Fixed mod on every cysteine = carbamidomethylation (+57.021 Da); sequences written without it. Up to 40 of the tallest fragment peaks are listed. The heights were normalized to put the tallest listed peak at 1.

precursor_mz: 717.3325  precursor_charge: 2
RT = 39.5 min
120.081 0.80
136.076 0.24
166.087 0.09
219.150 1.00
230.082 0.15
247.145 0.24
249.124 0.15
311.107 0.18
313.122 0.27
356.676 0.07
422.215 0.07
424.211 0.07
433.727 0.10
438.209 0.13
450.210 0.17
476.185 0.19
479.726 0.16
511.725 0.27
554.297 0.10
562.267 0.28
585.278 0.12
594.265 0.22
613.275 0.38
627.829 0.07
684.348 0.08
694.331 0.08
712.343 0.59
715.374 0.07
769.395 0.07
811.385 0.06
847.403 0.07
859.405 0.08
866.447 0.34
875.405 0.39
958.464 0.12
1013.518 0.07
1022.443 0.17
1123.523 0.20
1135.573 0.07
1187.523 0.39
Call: FVPSQHYVYM(ox)F (confident)
Elemental formula: C70H92N14O17S; Share of listed intensity explained: 66%; Order not shown by the fragments: F1-V2, P3-Y7
Peak assignments: 219.150 -> a2, 120.081 -> imm. F, 712.343 -> internal PSQHYV, 1187.523 -> y9, 613.275 -> internal PSQHY, 562.267 -> y9-CH4SO++, 313.122 -> y2, 136.076 -> imm. Y, 247.145 -> b2, 594.265 -> y9++, 1123.523 -> y9-CH4SO, 476.185 -> y3, 311.107 -> internal YM(ox), 450.210 -> internal PSQH, 249.124 -> y2-CH4SO, 166.087 -> y1, 859.405 -> b7

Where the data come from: Sample: Homo sapiens. Fragmentation: HCD.